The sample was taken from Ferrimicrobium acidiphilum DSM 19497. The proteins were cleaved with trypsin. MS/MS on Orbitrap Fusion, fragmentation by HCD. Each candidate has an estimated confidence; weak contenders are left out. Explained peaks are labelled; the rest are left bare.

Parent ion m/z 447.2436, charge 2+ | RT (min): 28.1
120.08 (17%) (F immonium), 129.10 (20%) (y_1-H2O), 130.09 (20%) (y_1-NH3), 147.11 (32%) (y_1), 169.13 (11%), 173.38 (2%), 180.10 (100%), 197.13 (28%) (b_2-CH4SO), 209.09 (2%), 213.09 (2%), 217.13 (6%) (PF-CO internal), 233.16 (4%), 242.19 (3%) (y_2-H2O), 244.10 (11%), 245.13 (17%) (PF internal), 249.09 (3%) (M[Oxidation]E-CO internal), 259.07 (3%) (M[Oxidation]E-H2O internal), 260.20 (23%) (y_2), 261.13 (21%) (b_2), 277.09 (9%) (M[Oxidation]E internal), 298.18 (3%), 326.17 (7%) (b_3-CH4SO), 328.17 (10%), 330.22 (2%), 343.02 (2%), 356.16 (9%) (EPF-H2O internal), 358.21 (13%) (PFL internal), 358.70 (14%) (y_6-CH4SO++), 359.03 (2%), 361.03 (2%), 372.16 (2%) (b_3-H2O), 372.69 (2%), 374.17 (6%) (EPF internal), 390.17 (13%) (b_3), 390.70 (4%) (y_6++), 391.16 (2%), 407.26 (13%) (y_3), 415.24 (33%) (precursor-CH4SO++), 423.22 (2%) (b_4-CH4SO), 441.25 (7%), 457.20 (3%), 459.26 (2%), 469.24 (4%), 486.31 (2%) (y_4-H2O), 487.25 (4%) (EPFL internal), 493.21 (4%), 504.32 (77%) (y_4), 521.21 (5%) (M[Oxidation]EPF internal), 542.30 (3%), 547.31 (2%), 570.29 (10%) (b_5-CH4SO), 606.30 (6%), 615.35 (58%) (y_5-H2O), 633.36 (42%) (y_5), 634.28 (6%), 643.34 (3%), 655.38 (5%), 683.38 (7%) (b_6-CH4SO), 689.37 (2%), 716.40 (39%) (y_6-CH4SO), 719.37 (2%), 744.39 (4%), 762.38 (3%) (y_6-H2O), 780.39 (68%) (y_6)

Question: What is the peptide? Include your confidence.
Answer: LM[Oxidation]EPFLK, very high

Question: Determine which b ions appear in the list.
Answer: b2 and b3.